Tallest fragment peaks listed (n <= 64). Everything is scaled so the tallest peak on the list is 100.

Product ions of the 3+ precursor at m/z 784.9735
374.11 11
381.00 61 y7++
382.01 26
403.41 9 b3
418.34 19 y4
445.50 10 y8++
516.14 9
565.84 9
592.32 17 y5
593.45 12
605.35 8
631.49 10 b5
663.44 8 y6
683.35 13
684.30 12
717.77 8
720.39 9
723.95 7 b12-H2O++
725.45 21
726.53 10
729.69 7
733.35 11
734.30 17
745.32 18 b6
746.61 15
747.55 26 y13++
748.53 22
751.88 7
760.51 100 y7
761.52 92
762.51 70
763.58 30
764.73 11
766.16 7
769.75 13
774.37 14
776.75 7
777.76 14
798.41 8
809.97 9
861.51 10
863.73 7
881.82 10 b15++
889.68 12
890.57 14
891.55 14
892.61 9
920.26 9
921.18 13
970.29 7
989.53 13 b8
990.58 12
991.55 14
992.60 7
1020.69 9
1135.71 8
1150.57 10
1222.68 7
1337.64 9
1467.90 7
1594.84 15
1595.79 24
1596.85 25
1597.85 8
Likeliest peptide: LEC(+57.02)IDNDEC(+57.02)ADEEPAC(+71.04)EGGR, 0.90
Formula: C90H141N27O41S3; Precursor mass error: +2.0 ppm; Explained intensity: 29%; Organism: Homo sapiens; Order not fixed by the main ion series: L1-C3, I4-D5, C9-E12, E17-R20

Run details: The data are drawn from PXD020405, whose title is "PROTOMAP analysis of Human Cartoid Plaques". Species: Homo sapiens. The sample: material: carotid atherosclerotic plaque tissue; clinical group: carotid atherosclerosis; method: SDS-PAGE in-gel tryptic digest, label-free LC-MS/MS; fraction: gel band 2. For digestion, trypsin was used. Fragmentation | CID. Expect fragment mass errors of up to 0.5 m/z.